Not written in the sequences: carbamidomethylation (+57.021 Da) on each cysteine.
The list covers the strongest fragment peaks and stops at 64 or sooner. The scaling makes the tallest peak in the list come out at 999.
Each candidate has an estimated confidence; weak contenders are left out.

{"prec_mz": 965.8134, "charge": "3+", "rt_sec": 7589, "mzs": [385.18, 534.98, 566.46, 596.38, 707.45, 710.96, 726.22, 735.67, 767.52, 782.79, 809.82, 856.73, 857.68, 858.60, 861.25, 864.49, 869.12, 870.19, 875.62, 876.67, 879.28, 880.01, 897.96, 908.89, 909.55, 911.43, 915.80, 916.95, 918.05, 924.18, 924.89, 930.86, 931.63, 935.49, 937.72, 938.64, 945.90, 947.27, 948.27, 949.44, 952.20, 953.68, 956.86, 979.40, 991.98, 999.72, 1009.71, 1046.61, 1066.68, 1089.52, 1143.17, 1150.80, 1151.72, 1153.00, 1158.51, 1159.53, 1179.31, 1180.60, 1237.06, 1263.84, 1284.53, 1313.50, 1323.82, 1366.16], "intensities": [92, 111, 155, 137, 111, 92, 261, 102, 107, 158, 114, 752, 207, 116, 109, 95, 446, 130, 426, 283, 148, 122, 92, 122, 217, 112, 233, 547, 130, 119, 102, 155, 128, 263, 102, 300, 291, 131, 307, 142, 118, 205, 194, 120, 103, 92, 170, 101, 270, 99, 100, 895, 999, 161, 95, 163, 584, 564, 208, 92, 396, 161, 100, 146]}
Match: GLTGPIGPP[Oxidation]GPAGAP[Oxidation]GDKGEAGPSGPP[Oxidation]GPTGAR [outside chance, 25%]; GLTGPIGPP[Oxidation]GPAGAP[Oxidation]GDKGEAGP[Oxidation]SGPPGPTGAR [outside chance, 5%]
Same sequence; the site is what is uncertain.
Measured neutral mass: 2894.418 Da
Ions assigned (first sequence):
b7: 596.38
y29+++: 856.73
y19++: 869.12
y30+++: 875.62
b20++: 880.01
y31+++: 909.55
b21++: 915.80
y11: 1009.71
y12: 1066.68
y26++: 1150.80
b14: 1159.53
y27++: 1179.31
y29++: 1284.53
y15: 1323.82

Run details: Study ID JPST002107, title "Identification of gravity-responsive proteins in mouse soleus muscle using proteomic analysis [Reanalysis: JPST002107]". The sample derives from Mus musculus. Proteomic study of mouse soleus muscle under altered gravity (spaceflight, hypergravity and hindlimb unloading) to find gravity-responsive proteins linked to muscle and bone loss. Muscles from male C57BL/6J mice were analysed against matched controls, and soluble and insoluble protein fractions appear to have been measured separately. The sample: strain: C57BL/6J; material: soleus muscle; treatment: hypergravity. Proteolytic enzyme: trypsin. Measured on LTQ Orbitrap Elite. Low-resolution MS/MS; allow 0.5 m/z on fragment masses.